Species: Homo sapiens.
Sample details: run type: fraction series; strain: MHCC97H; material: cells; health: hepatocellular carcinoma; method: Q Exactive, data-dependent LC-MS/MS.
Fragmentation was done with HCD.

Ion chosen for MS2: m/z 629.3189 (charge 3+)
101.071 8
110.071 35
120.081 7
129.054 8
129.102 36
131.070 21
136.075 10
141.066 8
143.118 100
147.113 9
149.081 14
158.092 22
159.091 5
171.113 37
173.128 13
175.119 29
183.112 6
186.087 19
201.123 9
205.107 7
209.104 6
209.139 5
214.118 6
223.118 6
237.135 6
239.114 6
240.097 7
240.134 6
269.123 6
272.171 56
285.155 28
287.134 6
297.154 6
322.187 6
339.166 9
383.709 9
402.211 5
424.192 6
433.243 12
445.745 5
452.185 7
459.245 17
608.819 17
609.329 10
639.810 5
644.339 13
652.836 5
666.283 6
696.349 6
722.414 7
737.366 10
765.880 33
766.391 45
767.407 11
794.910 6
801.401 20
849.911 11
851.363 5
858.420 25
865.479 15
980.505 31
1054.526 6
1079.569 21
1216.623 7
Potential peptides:
- AVNAGGEAHVDVHGIHFR (prob. 0.99)
PTMs: none
Elemental formula: C82H124N28O24
Calculated monoisotopic mass: 1884.9343 Da
Mass error: +0.3 ppm
Intensity explained: 59%
Organism: Homo sapiens
Stretches of unproven order: A1-V2, G6-E7, H13-I15
Peak annotations:
* 175.119 = y1 +R
* 322.187 = y2 +F
* 459.245 = y3 +H
* 383.709 = y6^2 +HGI
* 865.479 = y7 +V
* 433.243 = y7^2
* 980.505 = y8 +D
* 1079.569 = y9 +V
* 1216.623 = y10 +H
* 608.819 = y10^2
* 644.339 = y11^2 +A
* 737.366 = y13^2 +GE
* 765.880 = y14^2 +G
* 801.401 = y15^2 +A
* 858.420 = y16^2 +N
* 171.113 = b2 +AV
* 285.155 = b3 +N
* 158.092 = y1-NH3
* 849.911 = y16-NH3^2
* 339.166 = b4-NH3
* 143.118 = a2
* 186.087 = NA internal
* 209.104 = AH internal
* 209.139 = HV-CO internal
* 214.118 = VN internal
* 237.135 = HV internal
* 110.071 = immonium H
* 120.081 = immonium F